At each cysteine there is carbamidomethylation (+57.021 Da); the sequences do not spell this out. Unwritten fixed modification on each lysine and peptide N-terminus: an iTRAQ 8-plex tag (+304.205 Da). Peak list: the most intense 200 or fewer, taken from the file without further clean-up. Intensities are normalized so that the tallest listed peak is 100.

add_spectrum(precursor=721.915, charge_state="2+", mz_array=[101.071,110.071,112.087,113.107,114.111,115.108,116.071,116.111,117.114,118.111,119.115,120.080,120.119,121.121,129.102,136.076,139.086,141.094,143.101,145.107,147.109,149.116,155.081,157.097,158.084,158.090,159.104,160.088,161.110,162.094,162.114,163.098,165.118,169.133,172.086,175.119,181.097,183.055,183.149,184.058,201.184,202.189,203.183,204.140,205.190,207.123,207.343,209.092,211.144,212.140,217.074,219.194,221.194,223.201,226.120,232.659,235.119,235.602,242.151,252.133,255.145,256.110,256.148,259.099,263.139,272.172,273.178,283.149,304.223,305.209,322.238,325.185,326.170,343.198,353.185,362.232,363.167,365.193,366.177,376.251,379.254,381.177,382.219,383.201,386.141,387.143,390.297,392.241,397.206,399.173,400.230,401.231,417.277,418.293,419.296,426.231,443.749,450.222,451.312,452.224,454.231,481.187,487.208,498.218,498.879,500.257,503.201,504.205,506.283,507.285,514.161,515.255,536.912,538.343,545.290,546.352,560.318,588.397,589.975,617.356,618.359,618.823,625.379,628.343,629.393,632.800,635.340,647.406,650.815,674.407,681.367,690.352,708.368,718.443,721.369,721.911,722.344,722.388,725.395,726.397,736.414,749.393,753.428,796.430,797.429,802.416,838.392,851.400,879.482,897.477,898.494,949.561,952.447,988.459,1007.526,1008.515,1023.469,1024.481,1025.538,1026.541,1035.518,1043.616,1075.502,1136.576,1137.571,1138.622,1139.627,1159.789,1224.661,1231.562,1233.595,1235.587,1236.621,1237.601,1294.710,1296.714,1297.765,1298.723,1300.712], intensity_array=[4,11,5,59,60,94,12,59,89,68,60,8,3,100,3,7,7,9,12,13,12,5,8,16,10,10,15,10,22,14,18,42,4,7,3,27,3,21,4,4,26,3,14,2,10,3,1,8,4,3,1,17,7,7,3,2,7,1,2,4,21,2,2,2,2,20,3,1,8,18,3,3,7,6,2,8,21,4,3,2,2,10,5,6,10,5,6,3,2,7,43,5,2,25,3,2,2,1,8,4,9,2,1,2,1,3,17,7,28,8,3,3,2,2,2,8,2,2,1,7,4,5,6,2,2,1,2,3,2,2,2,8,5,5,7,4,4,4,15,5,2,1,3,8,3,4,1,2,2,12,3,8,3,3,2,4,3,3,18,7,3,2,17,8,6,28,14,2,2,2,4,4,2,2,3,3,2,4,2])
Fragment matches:
y(1) 175.119
y(2) 272.172
y(3) 400.230
y(4) 515.255
y(5) 628.343
y(6) 725.395
y(7) 796.430
y(8) 897.477
y(9) 1025.538
b(1) 418.293
b(2) 546.352
b(3) 647.406
b(4) 718.443
y(1)-NH3 158.090
y(2)-NH3 255.145
y(3)-H2O 382.219
y(3)-NH3 383.201
y(6)-NH3 708.368
y(9)-H2O 1007.526
y(9)-NH3 1008.515
b(3)-H2O 629.393
a(1) 390.297
internal PLD 326.170
internal APLD 397.206
internal PLDQ 454.231
immonium Q 101.071
immonium R-NH3 112.087
reporter 113.107
reporter 114.111
reporter 115.108
reporter 116.111
reporter 117.114
reporter 118.111
reporter 119.115
reporter 120.119
reporter 121.121
y(2)-NH3 13C 256.148
y(2) 13C 273.178
y(3) 13C 401.231
b(1) 13C 419.296
y(6) 13C 726.397
y(7) 13C 797.429
y(9) 13C 1026.541
Candidates, best first:
  IQTAPLDQPR | 99%
Modifications: only the fixed ones | Chemical formula: C56[13C]7H107N18[15N]O19 | Theoretical neutral mass: 1441.8196 Da | Intensity explained: 51% | Backbone bonds with an ion: 9 of 9 | Protein match: Mitochondrial carrier protein (PTTT1_LOCUS39977, A0A8J9X5C1) | Residues: 147-156 | Neutral mass: 1441.815 Da | Residues the ladder does not order: none

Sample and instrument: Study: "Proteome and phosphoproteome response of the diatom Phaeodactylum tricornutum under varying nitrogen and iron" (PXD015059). Organism: Phaeodactylum tricornutum. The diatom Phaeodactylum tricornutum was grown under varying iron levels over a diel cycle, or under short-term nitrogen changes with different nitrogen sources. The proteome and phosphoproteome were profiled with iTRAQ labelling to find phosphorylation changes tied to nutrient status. Experimental condition: material: cells. The proteins had been digested by trypsin. Instrument of acquisition: LTQ Orbitrap Velos.